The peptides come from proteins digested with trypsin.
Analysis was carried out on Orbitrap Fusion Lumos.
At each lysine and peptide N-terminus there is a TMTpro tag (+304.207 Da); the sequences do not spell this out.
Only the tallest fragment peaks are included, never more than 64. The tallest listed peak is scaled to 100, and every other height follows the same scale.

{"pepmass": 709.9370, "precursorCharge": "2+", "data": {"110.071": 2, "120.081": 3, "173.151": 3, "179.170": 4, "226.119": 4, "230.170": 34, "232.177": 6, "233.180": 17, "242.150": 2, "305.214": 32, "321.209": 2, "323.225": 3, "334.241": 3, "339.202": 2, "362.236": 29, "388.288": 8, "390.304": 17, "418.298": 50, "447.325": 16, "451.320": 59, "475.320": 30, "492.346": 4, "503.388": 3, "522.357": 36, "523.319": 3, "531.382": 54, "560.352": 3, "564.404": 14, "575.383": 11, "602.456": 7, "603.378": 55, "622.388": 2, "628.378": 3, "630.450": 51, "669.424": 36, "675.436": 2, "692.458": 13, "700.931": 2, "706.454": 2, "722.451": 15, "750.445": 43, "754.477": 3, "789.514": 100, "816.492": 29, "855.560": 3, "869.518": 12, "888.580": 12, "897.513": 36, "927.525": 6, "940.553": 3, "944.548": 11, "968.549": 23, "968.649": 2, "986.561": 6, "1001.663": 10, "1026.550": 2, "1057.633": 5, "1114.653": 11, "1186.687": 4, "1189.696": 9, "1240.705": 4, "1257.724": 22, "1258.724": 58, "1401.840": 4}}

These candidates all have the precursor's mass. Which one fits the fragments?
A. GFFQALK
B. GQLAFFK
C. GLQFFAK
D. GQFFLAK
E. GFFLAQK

GLQFFAK (C).

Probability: 0.99
Assignments: 451.32 is y1, 522.36 is y2, 669.42 is y3, 816.49 is y4, 944.55 is y5, 1057.63 is y6, 362.24 is b1, 475.32 is b2, 603.38 is b3, 750.45 is b4, 897.51 is b5, 968.55 is b6, 927.53 is y5-NH3, 334.24 is a1, 447.33 is a2, 575.38 is a3, 722.45 is a4, 869.52 is a5, 940.55 is a6, 700.93 is p-H2O++, 242.15 is internal LQ, 120.08 is immonium F, 305.21 is whole tag